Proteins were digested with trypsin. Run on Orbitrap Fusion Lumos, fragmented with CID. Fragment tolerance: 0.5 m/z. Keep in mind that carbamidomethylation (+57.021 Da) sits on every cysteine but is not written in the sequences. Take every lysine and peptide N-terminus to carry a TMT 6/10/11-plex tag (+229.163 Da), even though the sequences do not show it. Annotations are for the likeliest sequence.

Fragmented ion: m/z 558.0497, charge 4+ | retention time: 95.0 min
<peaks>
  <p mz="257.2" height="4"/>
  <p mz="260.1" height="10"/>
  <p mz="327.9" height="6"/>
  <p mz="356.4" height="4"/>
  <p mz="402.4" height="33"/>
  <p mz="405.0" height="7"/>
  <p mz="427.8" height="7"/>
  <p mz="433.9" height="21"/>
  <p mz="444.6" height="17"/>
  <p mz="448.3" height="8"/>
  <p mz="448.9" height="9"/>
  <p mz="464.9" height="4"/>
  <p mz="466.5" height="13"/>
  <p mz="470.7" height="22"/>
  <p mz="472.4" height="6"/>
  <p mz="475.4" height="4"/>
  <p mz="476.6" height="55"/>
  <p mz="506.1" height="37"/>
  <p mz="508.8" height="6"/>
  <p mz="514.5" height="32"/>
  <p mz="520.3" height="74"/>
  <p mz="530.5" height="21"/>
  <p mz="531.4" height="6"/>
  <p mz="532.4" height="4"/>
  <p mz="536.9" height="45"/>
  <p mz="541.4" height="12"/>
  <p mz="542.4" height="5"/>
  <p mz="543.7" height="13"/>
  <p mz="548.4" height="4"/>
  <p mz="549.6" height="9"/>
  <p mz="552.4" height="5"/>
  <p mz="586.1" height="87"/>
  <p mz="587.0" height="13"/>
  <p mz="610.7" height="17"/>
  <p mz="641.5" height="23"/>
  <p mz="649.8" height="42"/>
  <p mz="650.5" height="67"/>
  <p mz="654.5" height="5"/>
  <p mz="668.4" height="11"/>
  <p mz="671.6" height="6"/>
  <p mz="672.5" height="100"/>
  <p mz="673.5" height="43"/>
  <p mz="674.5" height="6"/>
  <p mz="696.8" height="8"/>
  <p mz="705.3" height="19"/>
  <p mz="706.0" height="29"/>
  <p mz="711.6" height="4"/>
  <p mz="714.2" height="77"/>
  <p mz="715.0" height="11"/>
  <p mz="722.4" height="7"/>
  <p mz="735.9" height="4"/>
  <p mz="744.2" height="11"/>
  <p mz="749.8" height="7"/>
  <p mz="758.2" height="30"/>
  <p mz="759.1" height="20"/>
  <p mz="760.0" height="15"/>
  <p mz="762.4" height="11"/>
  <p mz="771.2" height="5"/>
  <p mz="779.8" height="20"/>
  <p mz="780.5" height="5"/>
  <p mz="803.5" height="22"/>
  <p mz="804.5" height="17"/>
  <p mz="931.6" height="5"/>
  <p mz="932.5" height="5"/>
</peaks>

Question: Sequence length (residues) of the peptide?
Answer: 15 residues long.

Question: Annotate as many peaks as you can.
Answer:
475.4  y2
356.4  y4++
405.0  y5++
448.3  y6++
506.1  y7++
586.1  y8++
649.8  y9++
433.9  y9+++
714.2  y10++
476.6  y10+++
779.8  y11++
520.3  y11+++
472.4  b2
672.5  b4
803.5  b5
931.6  b6
530.5  b7++
610.7  b8++
541.4  b3-H2O
654.5  b4-H2O
542.4  b3-H2O isotope
673.5  b4 isotope

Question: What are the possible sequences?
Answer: {"EISIMQQCDSPHVVK": "99%"}